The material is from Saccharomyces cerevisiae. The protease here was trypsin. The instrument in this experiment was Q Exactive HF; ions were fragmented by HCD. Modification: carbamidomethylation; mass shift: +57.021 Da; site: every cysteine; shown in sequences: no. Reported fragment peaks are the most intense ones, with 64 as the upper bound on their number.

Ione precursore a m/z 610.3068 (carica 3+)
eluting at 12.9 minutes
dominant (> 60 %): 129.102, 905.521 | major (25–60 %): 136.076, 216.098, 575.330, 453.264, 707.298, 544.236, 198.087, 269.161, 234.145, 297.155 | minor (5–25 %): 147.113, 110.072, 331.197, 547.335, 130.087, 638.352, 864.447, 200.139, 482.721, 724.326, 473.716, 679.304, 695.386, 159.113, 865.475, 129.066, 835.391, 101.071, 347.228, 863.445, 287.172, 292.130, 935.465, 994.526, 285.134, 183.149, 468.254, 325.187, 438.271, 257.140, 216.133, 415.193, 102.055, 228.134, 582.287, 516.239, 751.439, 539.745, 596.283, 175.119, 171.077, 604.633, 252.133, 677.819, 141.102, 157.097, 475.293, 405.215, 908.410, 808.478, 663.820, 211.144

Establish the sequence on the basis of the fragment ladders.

At charge 3+, a precursor m/z of 610.3068 gives a neutral mass of 1827.899 Da.

Take water plus a proton (19.018) as the start and read the y series from the C-terminus:
y1 147.113: +128.095 = K
y2 234.145: +87.032 = S
y3 347.228: +113.083 = L/I
y4 475.293: +128.065 = Q
y5 638.352: +163.059 = Y
y6 751.439: +113.087 = L/I
y7 865.475: +114.036 = N
y8 994.526: +129.051 = E
Delta mass, final y ion to intact peptide (MH+): 834.38 = a stretch that the mass alone does not identify

We read the b series from the N-terminus, starting from a proton (1.007):
b? 415.193: +414.186 = a stretch that the mass alone does not identify
b? 544.236: +129.043 = E
b? 707.298: +163.062 = Y
b? 835.391: +128.093 = K

Reading, N- to C-terminus: (414.186 Da)EYKENLYQLSK (unresolved stretches are given as masses). I and L are not distinguished.

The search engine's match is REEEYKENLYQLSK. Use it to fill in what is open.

414.186: REE, 414.186 by calculation
Whole peptide: calculated 1827.900 Da, measured 1827.899.

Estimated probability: 99%
Marked peaks:
129.102,y1-H2O
136.076,Imm-Y
707.298,b5
544.236,b4
234.145,y2
147.113,y1
130.087,y1-NH3
638.352,y5
482.721,b7^2
473.716,b7-H2O^2
679.304,a5
865.475,y7
835.391,b6
101.071,Imm-Q
347.228,y3
994.526,y8
216.133,y2-H2O
415.193,b3
102.055,Imm-E
516.239,a4
751.439,y6
539.745,b8^2
596.283,b9^2
604.633,parent-NH3^3
677.819,b10^2
475.293,y4
405.215,int(LYQ)